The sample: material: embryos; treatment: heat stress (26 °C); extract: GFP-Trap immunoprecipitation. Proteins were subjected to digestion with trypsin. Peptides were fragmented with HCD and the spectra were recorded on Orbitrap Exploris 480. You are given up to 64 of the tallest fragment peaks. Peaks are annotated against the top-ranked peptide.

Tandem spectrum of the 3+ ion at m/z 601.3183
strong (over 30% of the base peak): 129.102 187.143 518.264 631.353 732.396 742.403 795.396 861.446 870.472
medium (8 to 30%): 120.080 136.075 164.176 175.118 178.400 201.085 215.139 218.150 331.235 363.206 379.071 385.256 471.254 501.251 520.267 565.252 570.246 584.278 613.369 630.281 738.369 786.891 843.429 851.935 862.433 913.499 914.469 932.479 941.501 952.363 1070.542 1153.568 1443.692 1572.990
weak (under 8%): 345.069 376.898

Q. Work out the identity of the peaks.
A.
175.118 → y1 +R
518.264 → y4 +SQQ
631.353 → y5 +L
732.396 → y6 +T
861.446 → y7 +E
932.479 → y8 +A
613.369 → b5
742.403 → b6 +E
870.472 → b7 +Q
941.501 → b8 +A
471.254 → b8++
1070.542 → b9 +E
501.251 → y4-NH3
843.429 → y7-H2O
914.469 → y8-H2O
1153.568 → b10-H2O
187.143 → internal-TL-CO
201.085 → internal-AE
215.139 → internal-TL

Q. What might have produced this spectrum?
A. IRIETEQAETLSQQR
Certainty: very strong, 99%
Alternative assignments: none in contention

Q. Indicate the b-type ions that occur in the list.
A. b5, b6, b7, b8 and b9.

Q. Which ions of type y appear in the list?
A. y1, y4, y5, y6, y7 and y8.

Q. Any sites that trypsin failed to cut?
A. 1, C-terminal to R2.